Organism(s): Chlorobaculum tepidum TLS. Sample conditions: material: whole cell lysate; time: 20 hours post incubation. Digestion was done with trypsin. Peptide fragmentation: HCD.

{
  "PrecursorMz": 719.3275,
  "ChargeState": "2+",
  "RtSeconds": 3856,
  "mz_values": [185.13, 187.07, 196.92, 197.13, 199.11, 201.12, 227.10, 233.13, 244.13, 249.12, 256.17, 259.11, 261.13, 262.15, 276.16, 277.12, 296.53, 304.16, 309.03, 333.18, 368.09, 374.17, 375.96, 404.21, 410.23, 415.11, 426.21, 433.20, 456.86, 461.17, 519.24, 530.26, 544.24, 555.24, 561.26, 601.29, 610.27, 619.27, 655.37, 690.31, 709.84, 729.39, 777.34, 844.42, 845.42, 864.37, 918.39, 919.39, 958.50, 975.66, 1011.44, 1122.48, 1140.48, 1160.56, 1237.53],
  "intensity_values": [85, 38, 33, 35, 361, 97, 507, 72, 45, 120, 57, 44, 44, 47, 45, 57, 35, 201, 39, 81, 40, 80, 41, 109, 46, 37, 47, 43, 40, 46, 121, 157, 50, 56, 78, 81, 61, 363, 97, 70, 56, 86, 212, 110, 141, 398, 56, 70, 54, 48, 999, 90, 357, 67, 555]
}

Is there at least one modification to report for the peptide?
No modifications to list.

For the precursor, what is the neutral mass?
1436.640 Da, which is the difference m/z − 1.00728 multiplied by 2.

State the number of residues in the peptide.
Residue count: 12.

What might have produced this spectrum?
TVPEFSSEQEER
P(correct): 99%
Other contenders: -

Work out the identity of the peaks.
mz,ion
197.13,int. VP
199.11,int. PE-CO
201.12,b2
227.10,int. PE
249.12,int. EF-CO
259.11,int. EF-H2O
277.12,int. EF
304.16,y2
374.17,int. PEF
433.20,y3
544.24,y4-NH3
561.26,y4
610.27,y10-H2O++
619.27,y10++
690.31,y5
777.34,y6
864.37,y7
1011.44,y8
1122.48,y9-H2O
1140.48,y9
1237.53,y10

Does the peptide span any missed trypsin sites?
None.